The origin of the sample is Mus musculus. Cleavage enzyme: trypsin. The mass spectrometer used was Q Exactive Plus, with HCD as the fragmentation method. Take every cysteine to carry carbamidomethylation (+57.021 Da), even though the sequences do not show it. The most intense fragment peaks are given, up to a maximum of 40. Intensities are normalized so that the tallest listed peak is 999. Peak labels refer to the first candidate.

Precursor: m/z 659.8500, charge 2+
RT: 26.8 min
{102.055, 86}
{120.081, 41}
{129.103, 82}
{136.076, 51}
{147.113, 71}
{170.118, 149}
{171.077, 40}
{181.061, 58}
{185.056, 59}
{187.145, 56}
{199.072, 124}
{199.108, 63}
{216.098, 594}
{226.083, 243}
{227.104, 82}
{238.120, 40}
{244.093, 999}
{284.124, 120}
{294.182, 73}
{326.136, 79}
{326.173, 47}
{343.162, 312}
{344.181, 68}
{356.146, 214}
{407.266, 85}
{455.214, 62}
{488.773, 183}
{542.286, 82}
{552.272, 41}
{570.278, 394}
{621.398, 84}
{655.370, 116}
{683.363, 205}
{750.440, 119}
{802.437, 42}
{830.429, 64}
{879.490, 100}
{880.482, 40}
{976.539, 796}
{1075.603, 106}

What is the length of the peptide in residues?
Length: 10 residues.

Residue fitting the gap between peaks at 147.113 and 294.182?
A residue mass of 147.068, that of phenylalanine (F), matches the observed gap of 147.069.

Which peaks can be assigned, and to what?
244.093 -> b2 | 976.539 -> y7 | 216.098 -> a2 | 570.278 -> int. PEEK(+86.04) | 343.162 -> b3 | 226.083 -> b2-18 | 356.146 -> int. PEE | 683.363 -> int. PEEK(+86.04)L | 488.773 -> y7^2+ | 750.440 -> y5 | 1075.603 -> y8 | 879.490 -> y6 | 102.055 -> imm(E) | 407.266 -> y3 | 621.398 -> y4 | 129.103 -> y1-18 | 227.104 -> int. PE | 326.136 -> b3-17 | 294.182 -> y2 | 147.113 -> y1 | 344.181 -> int. EK(+86.04) | 830.429 -> int. PEEK(+86.04)LF | 199.108 -> int. PE-28 | 455.214 -> int. EVPE | 326.173 -> int. EVP | 120.081 -> imm(F)

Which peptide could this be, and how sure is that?
NEVPEEK(+86.04)LFK
Confidence: 0.90

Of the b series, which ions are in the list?
b2 and b3.